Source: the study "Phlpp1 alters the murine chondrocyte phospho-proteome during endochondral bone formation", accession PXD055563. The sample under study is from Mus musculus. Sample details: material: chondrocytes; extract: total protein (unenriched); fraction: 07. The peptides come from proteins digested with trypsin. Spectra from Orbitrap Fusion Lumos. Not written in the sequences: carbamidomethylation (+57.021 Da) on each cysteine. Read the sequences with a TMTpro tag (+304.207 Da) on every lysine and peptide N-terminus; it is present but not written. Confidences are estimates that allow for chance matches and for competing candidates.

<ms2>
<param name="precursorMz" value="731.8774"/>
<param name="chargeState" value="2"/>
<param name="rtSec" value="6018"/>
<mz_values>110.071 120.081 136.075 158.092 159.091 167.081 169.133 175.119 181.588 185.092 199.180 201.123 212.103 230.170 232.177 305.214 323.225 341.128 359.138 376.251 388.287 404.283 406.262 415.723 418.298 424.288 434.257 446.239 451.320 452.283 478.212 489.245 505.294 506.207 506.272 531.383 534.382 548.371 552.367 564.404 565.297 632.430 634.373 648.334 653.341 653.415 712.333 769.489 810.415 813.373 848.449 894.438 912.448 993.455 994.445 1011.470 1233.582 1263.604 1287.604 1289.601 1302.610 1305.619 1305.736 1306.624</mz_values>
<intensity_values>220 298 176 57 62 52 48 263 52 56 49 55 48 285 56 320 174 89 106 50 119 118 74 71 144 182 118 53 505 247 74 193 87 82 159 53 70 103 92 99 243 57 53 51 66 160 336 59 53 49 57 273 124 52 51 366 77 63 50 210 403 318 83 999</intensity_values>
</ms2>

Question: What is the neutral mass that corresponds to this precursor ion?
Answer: Using (m/z − 1.00728) × 2, the mass is 1461.740 Da.

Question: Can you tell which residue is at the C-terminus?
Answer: Arginine, i.e. R.

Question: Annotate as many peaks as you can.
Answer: 175.119 = y1 +R, 506.272 = y4 +PSF, 653.341 = y5 +F, 813.373 = y6 +C, 1011.470 = y8 +PT, 452.283 = b1 +F, 810.415 = b4 +PTC, 158.092 = y1-NH3, 489.245 = y4-NH3, 993.455 = y8-H2O, 994.445 = y8-NH3, 424.288 = a1, 341.128 = internal PTC-H2O, 359.138 = internal PTC, 506.207 = internal PTCF, 120.081 = F immonium, 305.214 = cleaved tag

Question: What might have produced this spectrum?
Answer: FPTCFPSFR - 0.99

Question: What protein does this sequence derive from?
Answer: Anaphase-promoting complex subunit 4 (Anapc4, Q91W96), residues 4 to 12.

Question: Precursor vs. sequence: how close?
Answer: Taking 731.8772 as the calculated m/z, the error equals +0.2 ppm.

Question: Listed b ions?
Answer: b1 and b4.

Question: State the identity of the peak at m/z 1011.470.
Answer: m/z 1011.470 is y8: the last 8 residues (PTCFPSFR), charge 1+.